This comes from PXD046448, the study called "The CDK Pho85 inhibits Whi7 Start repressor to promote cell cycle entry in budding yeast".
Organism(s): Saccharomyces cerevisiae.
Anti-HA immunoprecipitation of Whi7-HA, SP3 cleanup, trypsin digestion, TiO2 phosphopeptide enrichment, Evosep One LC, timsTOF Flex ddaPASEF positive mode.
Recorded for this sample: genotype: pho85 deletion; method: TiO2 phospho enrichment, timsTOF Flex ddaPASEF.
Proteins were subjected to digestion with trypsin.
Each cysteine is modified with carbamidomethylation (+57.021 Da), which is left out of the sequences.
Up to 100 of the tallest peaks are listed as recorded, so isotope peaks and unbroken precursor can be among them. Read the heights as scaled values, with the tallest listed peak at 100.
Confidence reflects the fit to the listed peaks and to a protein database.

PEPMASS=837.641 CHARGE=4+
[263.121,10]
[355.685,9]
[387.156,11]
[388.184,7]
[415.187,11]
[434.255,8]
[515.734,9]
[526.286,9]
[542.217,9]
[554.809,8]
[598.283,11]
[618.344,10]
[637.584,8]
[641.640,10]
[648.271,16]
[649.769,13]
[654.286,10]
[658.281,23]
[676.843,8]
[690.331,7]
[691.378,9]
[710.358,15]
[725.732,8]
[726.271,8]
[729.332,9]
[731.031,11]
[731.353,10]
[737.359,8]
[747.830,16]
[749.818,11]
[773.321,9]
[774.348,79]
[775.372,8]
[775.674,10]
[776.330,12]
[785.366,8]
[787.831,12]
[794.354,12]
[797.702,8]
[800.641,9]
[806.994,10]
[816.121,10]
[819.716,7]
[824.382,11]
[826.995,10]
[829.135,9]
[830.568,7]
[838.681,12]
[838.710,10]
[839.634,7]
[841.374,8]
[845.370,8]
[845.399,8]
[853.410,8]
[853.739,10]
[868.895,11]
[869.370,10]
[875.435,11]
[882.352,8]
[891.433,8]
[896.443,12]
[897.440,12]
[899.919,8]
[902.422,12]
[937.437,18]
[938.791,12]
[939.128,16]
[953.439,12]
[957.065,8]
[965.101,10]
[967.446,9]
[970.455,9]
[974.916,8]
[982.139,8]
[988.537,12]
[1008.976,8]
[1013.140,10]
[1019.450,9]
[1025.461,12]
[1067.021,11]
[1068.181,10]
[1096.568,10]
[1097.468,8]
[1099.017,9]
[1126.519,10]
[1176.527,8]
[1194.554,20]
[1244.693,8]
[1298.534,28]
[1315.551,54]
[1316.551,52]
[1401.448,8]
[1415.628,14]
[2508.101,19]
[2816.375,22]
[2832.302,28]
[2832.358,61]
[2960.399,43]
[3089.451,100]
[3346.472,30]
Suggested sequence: EQEEQQQQEGHNNKEEHKQIEQPSLSSK isolated at M+1 0.40 or EQEEQQQQEGHNN[Deamidated]KEEHKQIEQPSLSSK 0.10 or EQEEQQQQEGHN[Deamidated]NKEEHKQIEQPSLSSK 0.10
The extra dalton could be deamidation or an isotope peak.
Observed mass: 3346.535 Da (M+1 peak)
Identified fragments (first sequence):
387.156  b3
434.255  y4
618.344  y6
691.378  y12²⁺
845.370  b14-H2O²⁺
875.435  y8
882.352  b7-H2O
974.916  b16-NH3²⁺
988.537  y9
1067.021  y18²⁺
1244.693  y11
2960.399  y25
3089.451  y26